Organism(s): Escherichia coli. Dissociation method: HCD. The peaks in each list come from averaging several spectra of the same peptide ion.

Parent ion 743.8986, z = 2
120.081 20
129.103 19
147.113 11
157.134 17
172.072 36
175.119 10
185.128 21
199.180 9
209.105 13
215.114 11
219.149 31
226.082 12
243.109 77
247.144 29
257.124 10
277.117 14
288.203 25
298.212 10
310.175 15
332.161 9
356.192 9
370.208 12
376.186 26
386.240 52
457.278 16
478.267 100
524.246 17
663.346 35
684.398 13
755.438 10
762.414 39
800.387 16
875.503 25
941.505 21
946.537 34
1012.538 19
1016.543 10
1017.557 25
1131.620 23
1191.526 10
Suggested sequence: VFEVAGEAGAVAPAAK (secure, 99%)
PTMs: none
Molecular formula: C67H107N17O21
Theoretical neutral mass: 1485.7827 Da
Explained intensity: 29%
Cleavages seen: 9 of 15
Order not fixed by the main ion series: V1-F2, G6-E7, G9-V11, P13-A15
Ions assigned: y4 386.240, a2 219.149, b2 247.144, b3 376.186, y11 941.505, imm(F) 120.081, y12 1012.538, y1-H2O 129.103, y5 457.278, y8 684.398, y1 147.113, y9 755.438
Likely co-fragmented peptide: NGALNAAIVGQPAYK [z=2] - b2 172.072, b3 243.109, y2 310.175, b4 356.192, y4 478.267, y6 663.346, y7 762.414, y8 875.503, y9 946.537, y11 1131.620